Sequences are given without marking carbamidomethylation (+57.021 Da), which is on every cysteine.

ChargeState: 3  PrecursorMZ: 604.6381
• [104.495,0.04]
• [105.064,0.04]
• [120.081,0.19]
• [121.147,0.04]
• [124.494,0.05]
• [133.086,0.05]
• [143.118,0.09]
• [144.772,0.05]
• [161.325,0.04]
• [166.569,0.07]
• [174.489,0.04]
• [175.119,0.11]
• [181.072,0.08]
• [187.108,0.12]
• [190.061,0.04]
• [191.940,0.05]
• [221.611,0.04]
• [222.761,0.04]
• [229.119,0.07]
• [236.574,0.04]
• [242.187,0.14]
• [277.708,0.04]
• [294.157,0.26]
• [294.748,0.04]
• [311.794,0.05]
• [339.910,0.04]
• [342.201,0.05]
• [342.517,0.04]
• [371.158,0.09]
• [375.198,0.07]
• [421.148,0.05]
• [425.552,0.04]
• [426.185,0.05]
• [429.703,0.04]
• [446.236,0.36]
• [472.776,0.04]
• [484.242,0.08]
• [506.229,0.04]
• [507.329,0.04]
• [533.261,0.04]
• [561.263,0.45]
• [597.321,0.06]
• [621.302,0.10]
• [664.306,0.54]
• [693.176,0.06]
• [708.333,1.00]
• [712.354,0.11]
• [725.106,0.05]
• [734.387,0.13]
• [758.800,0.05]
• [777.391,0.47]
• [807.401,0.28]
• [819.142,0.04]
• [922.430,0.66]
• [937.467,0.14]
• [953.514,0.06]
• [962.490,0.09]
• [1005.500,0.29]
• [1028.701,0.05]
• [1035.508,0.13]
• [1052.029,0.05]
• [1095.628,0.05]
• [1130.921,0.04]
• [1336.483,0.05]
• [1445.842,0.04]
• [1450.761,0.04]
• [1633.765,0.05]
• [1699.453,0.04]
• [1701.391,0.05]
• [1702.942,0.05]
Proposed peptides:
  (+43.01)-HLPSGEILDVFDAAER, probability 0.99
Mods: carbamylation on the N-terminus | Calculated mass: 1810.8850 Da | Mass error: +4.1 ppm | Share of listed intensity explained: 65% | Protein match: Cytoplasmic aconitate hydratase (ACO1, P21399)
Labelled peaks: y1 175.12, y3 375.20, y4 446.24, y5 561.26, y6 708.33, y7 807.40, y8 922.43, y9 1035.51, b1 181.07, b2 294.16, b6 664.31, b7 777.39, b9 1005.50, internal LD 229.12, internal ILD 342.20, internal PSGE 371.16, internal PSGEI 484.24, internal PSGEIL 597.32, imm. F 120.08

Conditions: The sample is from Homo sapiens. Sample details: clinical group: histologically normal; time: adult; material: kidney; extract: basic reversed-phase peptide fractionation; method: basic reversed-phase fractionation, LTQ Orbitrap Velos; fraction: 11. MS2 fragmentation method: HCD.